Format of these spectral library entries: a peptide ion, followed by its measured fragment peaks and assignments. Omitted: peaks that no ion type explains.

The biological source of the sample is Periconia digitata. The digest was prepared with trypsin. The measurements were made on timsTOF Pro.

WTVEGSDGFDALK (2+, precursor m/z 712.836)
{288.132, 94} b2+
{331.231, 28} y3+
{369.186, 100} b3-H2O+
{387.202, 33} b3+
{446.257, 48} y4+
{488.250, 30} a4+
{516.241, 136} b4+
{593.324, 54} y5+
{642.288, 23} b6-H2O+
{650.346, 181} y6+
{660.294, 28} b6+
{703.824, 24} precursor-H2O++
{765.372, 105} y7+
{775.323, 39} b7+
{852.408, 269} y8+
{909.425, 729} y9+
{1020.461, 116} y10-H2O+
{1038.467, 712} y10+
{1137.539, 878} y11+
{1165.478, 27} b11+
{1221.568, 41} y12-NH3+
{1238.581, 250} y12+
{1424.653, 999} precursor+
Posterior probability: 99%

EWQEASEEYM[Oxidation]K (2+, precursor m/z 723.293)
{288.132, 125} a2+
{417.159, 26} int. EASE
{426.174, 190} b3-H2O+
{555.215, 202} b4-H2O+
{573.228, 73} b4+
{586.255, 138} y4+
{626.256, 152} b5-H2O+
{644.261, 53} b5+
{713.286, 38} b6-H2O+
{714.786, 89} precursor-NH3++
{715.298, 294} y5+
{802.327, 999} y6+
{809.362, 75} y7-CH4SO+
{842.329, 27} b7-H2O+
{873.364, 813} y7+
{971.377, 34} b8-H2O+
{984.389, 52} y8-H2O+
{1002.406, 888} y8+
{1066.464, 32} y9-CH4SO+
{1130.464, 770} y9+
{1445.592, 914} precursor+
Posterior probability: 99%

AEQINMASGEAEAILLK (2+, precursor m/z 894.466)
{301.146, 17} a3+
{329.143, 42} b3+
{414.234, 23} a4+
{442.229, 45} b4+
{486.366, 10} y4+
{556.266, 26} b5+
{670.276, 39} b6-NH3+
{687.306, 150} b6+
{741.312, 57} b7-NH3+
{757.471, 18} y7+
{758.347, 70} b7+
{785.421, 11} y15-H2O++
{785.912, 26} y15-NH3++
{794.417, 65} y15++
{845.382, 14} b8+
{885.946, 100} precursor-NH3++
{943.544, 166} y9+
{1030.569, 160} y10+
{1031.437, 21} b10+
{1101.603, 172} y11+
{1232.660, 25} y12+
{1302.573, 12} b13+
{1346.703, 90} y13+
{1787.900, 999} precursor+
Posterior probability: 99%